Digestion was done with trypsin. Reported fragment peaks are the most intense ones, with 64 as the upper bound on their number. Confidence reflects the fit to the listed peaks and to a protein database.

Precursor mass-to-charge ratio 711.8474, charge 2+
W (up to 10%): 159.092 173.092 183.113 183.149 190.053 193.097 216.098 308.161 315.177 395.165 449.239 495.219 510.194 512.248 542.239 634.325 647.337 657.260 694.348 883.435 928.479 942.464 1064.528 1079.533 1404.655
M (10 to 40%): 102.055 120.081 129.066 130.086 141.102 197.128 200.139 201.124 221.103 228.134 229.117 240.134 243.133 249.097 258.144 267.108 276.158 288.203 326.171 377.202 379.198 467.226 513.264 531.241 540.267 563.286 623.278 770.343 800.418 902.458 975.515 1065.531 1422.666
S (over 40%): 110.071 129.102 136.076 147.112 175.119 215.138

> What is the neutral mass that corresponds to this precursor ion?
1421.680 Da; that is (m/z − 1.00728) times 2.

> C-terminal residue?
K, lysine.

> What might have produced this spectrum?
- IDEHQFIYTEK (0.99)

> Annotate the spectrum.
  147.11 y1+
  276.16 y2+
  377.20 y3+
  540.27 y4+
  800.42 y6+
  928.48 y7+
  1065.53 y8+
  229.12 b2+
  495.22 b4+
  623.28 b5+
  770.34 b6+
  883.44 b7+
  129.10 y1-H2O+
  130.09 y1-NH3+
  258.14 y2-H2O+
  201.12 a2+
  467.23 a4+
  249.10 int EH-H2O
  267.11 int EH
  395.17 int EHQ
  510.19 int DEHQ
  102.06 immonium E
  110.07 immonium H
  120.08 immonium F
  136.08 immonium Y

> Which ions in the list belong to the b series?
b2, b4, b5, b6 and b7.

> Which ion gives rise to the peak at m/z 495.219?
Identity of m/z 495.219: b4+ - the first 4 residues (IDEH), charge 1+.

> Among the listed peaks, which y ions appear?
y1, y2, y3, y4, y6, y7 and y8.

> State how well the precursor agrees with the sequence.
Referenced to the computed m/z of 711.8486, the error is -1.7 ppm.